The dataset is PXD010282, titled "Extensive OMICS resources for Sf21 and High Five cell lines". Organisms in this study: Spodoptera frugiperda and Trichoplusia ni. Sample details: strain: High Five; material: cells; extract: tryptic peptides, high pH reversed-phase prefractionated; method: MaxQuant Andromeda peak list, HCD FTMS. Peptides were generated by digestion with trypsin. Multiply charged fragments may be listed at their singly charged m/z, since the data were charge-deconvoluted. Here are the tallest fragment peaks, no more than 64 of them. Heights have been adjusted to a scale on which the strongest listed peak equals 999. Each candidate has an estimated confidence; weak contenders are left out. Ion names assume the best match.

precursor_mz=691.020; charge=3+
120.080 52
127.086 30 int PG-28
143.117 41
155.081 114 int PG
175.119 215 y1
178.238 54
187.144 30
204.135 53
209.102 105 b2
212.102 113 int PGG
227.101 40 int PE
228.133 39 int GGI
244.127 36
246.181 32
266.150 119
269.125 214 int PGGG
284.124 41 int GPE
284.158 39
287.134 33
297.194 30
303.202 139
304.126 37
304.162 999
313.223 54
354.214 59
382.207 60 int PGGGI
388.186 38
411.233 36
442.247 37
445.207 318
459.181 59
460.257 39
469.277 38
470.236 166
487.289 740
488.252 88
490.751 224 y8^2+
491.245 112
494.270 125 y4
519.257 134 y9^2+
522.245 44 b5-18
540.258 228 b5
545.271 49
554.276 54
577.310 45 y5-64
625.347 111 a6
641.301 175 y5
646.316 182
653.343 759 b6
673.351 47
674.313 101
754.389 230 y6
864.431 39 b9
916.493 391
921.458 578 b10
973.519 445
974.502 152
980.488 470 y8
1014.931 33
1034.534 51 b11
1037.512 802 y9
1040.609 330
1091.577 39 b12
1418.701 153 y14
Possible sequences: {"HAVTMLPGGGIGPELM[Oxidation]GYVR": "secure, 99%"}
PTMs: oxidation on M16; Cleavages seen: 11 of 19; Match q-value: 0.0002; Species: Trichoplusia ni; Neutral mass: 2070.038 Da